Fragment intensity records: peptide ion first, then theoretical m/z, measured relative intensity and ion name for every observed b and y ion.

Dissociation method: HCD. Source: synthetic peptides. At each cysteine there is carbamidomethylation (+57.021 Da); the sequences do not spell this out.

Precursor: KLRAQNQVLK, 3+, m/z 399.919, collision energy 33
147.11	999	y1
242.19	59	b2
244.17	171	y4^2+
260.20	392	y2
356.22	708	b6^2+
420.25	393	b7^2+
478.79	84	y8^2+
535.33	644	y9^2+
597.38	100	b5
601.37	75	y5
839.48	159	b7

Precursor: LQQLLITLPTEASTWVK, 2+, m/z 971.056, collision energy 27
147.11	9	y1
242.15	214	b2
246.18	13	y2
370.21	308	b3
432.26	33	y3
483.29	295	b4
533.31	25	y4
596.38	277	b5
620.34	39	y5
709.46	138	b6
810.51	90	b7
820.42	12	y7
850.49	10	y15^2+
921.47	12	y8
923.59	64	b8
1018.52	999	y9
1131.60	274	y10
1232.65	854	y11
1345.74	625	y12
1458.82	315	y13
1571.90	103	y14
1699.96	49	y15

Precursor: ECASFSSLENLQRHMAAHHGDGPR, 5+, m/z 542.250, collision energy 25
175.12	23	y1
272.17	14	y2
290.08	112	b2
319.65	216	y6^2+
329.19	141	y3
388.18	16	y7^2+
444.22	15	y4
459.22	64	y9^2+
490.57	74	y13^3+
501.24	124	y5
524.74	83	y10^2+
528.26	102	y14^3+
566.28	916	y15^3+
593.27	25	y11^2+
609.29	505	y16^3+
638.30	57	y6
646.99	309	y17^3+
676.00	532	y18^3+
705.01	999	y19^3+
754.03	185	y20^3+
783.04	80	y21^3+

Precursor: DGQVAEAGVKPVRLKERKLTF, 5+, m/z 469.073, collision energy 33
166.09	272	y1
173.06	297	b2
267.13	43	y2
301.11	229	b3
332.71	10	y5^2+
400.18	30	b4
462.96	58	y11^3+
471.22	12	b5
505.66	115	y12^3+
508.31	12	y4
517.82	7	y8^2+
538.68	22	y13^3+
557.69	366	y14^3+
581.36	999	y15^3+
595.87	7	y9^2+
624.38	340	y16^3+
645.41	16	y10^2+
648.06	573	y17^3+
664.41	11	y5
681.08	37	y18^3+
693.93	519	y11^2+
757.98	195	y12^2+
793.46	7	y6
807.51	32	y13^2+
836.03	117	y14^2+
871.54	124	y15^2+
936.06	16	y16^2+
1034.64	7	y8

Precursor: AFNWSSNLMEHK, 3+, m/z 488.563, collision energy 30
147.11	101	y1
219.11	310	b2
272.63	15	y4^2+
284.17	279	y2
329.17	21	y5^2+
333.16	97	b3
386.19	21	y6^2+
413.21	151	y3
429.71	96	y7^2+
473.23	217	y8^2+
544.25	397	y4
566.27	283	y9^2+
606.27	90	b5
623.29	248	y10^2+
657.34	149	y5
696.82	48	y11^2+
771.38	157	y6
858.41	411	y7
945.45	999	y8
1131.53	41	y9

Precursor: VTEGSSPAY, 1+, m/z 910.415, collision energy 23
182.08	2	y1
201.12	8	b2
253.12	13	y2
330.17	8	b3
350.17	999	y3
387.19	38	b4
437.20	345	y4
474.22	39	b5
524.24	33	y5
561.25	420	b6
581.26	104	y6
658.30	33	b7
710.30	197	y7
729.34	260	b8
811.35	37	y8

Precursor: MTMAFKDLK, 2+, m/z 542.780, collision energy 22
147.11	76	y1
233.10	188	b2
260.20	999	y2
364.14	36	b3
375.22	29	y3
426.74	172	y7^2+
435.17	44	b4
477.26	159	y8^2+
503.32	30	y4
582.24	21	b5
650.39	95	y5
710.34	16	b6
721.42	140	y6
825.36	697	b7
852.46	227	y7
938.45	51	b8
953.51	92	y8

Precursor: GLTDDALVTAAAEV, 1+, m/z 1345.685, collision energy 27
272.16	71	b3
387.19	88	b4
502.21	151	b5
561.29	116	y6
573.25	458	b6
660.36	113	y7
686.34	999	b7
785.40	800	b8
886.45	480	b9
957.49	482	b10
1028.53	622	b11
1099.56	370	b12
1228.61	213	b13

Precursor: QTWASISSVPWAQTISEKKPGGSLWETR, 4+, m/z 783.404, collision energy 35
175.12	471	y1
230.11	67	b2
276.17	158	y2
416.19	51	b3
501.75	108	y9^2+
574.26	75	b5
591.29	98	y4
606.32	159	y16^3+
724.38	71	y19^3+
737.89	69	y13^2+
791.40	57	y6
844.95	69	y15^2+
848.43	110	y7
905.45	96	y8
908.98	87	y16^2+
909.47	69	b25^3+
944.50	197	y17^2+
1002.50	999	y9
1037.54	99	y18^2+
1086.07	211	y19^2+
1130.60	181	y10
1222.63	61	y22^2+
1258.69	59	y11
1314.65	52	b12
1387.73	95	y12

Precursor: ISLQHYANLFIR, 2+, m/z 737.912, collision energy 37
175.12	250	y1
201.12	227	b2
288.20	41	y2
435.27	75	y3
517.28	194	y8^2+
548.36	90	y4
579.32	47	b5
581.31	21	y9^2+
662.40	142	y5
681.37	81	y11^2+
733.44	587	y6
742.39	16	b6
896.50	999	y7
927.47	19	b8
1033.56	681	y8
1040.55	18	b9
1161.62	184	y9
1274.70	24	y10
1361.73	22	y11

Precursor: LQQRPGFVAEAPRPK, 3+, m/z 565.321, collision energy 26
147.11	23	y1
242.15	335	b2
244.17	25	y2
249.16	54	y4^2+
263.66	13	b4^2+
284.68	117	y5^2+
340.70	31	b6^2+
349.20	60	y6^2+
370.21	27	b3
384.72	281	y7^2+
414.23	356	b7^2+
434.26	91	y8^2+
463.76	548	b8^2+
497.32	738	y4
499.28	364	b9^2+
507.79	17	y9^2+
526.31	80	b4
563.80	359	b10^2+
568.36	408	y5
584.83	73	y11^2+
599.32	119	b11^2+
662.88	135	y12^2+
680.38	36	b6
697.40	461	y6
725.90	42	b13^2+
726.91	999	y13^2+
768.44	573	y7
774.43	8	b14^2+
790.94	255	y14^2+
827.45	258	b7
867.50	54	y8
926.52	148	b8
997.56	54	b9
1014.57	6	y9
1126.60	32	b10
1168.65	6	y11
1197.64	8	b11

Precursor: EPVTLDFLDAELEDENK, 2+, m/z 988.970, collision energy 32
147.11	125	y1
227.10	262	b2
261.16	522	y2
326.17	134	b3
390.20	286	y3
427.22	225	b4
505.23	764	y4
540.30	92	b5
588.27	34	y10^2+
634.27	598	y5
655.33	95	b6
747.35	704	y6
876.39	335	y7
924.45	37	y16^2+
947.43	741	y8
1030.51	36	b9
1062.46	999	y9
1175.54	610	y10
1322.61	646	y11
1437.64	993	y12
1550.72	400	y13
1651.77	413	y14
1750.84	83	y15